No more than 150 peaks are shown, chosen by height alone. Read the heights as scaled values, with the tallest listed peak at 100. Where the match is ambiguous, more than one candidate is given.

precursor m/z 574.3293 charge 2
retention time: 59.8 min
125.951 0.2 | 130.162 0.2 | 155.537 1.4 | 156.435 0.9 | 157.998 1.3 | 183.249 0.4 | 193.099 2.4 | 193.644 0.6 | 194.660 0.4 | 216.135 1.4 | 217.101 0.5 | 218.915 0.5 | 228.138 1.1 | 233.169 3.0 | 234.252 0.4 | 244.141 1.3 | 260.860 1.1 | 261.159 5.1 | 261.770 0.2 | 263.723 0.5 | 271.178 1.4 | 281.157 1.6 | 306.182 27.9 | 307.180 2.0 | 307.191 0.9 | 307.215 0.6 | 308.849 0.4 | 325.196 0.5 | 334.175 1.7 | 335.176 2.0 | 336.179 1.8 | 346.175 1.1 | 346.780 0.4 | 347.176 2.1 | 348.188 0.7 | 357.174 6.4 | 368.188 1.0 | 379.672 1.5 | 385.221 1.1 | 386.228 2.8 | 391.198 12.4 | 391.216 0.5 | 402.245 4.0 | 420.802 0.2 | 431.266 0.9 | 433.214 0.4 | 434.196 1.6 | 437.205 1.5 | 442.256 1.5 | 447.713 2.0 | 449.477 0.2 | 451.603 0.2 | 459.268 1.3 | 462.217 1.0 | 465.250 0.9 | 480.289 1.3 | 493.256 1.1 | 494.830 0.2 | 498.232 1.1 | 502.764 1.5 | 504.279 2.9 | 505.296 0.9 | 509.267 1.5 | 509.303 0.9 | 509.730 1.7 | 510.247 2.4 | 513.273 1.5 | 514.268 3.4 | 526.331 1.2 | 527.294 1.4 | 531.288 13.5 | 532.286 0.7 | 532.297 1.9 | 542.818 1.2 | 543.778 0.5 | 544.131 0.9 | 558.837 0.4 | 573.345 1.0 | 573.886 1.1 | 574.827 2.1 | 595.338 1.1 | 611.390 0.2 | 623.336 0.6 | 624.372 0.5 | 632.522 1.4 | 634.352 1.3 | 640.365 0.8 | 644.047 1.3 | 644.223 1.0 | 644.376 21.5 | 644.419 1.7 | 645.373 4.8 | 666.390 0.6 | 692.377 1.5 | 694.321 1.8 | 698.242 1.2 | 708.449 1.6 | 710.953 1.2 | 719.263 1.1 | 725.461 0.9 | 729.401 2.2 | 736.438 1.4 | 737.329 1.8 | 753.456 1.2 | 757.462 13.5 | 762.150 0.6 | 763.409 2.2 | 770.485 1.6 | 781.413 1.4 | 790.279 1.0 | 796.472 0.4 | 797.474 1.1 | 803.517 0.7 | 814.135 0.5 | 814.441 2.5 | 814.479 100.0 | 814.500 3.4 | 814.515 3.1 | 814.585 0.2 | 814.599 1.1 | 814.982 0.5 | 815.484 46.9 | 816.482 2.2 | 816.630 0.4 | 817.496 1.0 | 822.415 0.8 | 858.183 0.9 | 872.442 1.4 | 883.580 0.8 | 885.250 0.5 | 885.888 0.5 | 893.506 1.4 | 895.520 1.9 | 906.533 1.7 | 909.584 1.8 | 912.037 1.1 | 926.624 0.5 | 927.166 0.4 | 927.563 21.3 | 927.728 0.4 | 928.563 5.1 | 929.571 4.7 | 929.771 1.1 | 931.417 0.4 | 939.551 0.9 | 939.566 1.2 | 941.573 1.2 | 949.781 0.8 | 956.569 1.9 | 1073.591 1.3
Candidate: [Carbamidomethyl]-YLGLLENLR
How sure: probable, 90%
Other possibilities: none found
Formula: C52H86N14O15 | Monoisotopic mass: 1146.6397 Da | Mass error: +3.8 ppm | Explained intensity: 56% | Species: Homo sapiens
Peaks accounted for: 814.479 is y7+; 306.182 is a2+; 644.376 is y5+; 927.563 is y8+; 757.462 is y6+; 531.288 is y4+; 391.198 is b3+; 357.174 is LEN internal; 928.563 is y8+ isotope; 645.373 is y5+ isotope; 929.571 is y8+ 2nd isotope; 402.245 is y3+; 514.268 is y4-NH3+; 504.279 is b4+; 193.099 is a1+; 334.175 is b2+; 513.273 is y4-H2O+; 271.178 is y2-NH3+; 385.221 is y3-NH3+; 532.286 is y4+ isotope; 796.472 is y7-H2O+

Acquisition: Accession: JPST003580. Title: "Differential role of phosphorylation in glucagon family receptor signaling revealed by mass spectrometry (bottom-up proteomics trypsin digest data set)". Species of origin: Homo sapiens. The sample: strain: FreeStyle 293-F; material: cells; treatment: vehicle (DMSO); time: 10 min. Protease: trypsin.